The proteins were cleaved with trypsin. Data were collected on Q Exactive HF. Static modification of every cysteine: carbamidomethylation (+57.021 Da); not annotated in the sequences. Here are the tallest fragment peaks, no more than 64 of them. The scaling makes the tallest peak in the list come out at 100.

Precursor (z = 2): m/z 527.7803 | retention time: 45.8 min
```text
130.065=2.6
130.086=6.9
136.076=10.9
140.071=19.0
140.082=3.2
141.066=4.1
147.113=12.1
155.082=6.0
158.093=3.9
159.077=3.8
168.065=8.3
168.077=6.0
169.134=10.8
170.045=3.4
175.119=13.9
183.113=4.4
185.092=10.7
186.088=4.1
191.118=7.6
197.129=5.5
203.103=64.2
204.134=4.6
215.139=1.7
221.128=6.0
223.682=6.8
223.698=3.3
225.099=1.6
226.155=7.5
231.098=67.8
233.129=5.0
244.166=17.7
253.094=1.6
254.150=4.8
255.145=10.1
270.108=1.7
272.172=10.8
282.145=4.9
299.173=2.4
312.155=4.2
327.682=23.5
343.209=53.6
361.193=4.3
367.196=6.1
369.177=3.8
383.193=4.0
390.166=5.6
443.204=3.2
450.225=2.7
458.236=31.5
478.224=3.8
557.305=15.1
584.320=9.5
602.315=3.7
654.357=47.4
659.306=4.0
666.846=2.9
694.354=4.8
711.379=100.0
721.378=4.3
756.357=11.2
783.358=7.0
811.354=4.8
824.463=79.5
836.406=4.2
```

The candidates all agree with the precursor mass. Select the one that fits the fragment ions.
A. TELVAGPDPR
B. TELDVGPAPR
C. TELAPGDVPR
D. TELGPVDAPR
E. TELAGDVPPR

D, namely TELGPVDAPR.

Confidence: secure
Interpreted peaks:
m/z 175.119: y(1)+
m/z 272.172: y(2)+
m/z 343.209: y(3)+
m/z 458.236: y(4)+
m/z 557.305: y(5)+
m/z 654.357: y(6)+
m/z 327.682: y(6)++
m/z 711.379: y(7)+
m/z 824.463: y(8)+
m/z 231.098: b(2)+
m/z 158.093: y(1)-NH3+
m/z 255.145: y(2)-NH3+
m/z 383.193: b(4)-H2O+
m/z 203.103: a(2)+
m/z 155.082: internal GP
m/z 169.134: internal PV-CO
m/z 197.129: internal PV
m/z 254.150: internal GPV
m/z 312.155: internal PVD
m/z 369.177: internal GPVD
Probably mixed in: QGIPYEYGK (2+, m/z 527.76): y(1)+ 147.113, b(2)+ 186.088, y(2)+ 204.134, b(3)+ 299.173, y(3)+ 367.196, y(5)+ 659.306, y(6)+ 756.357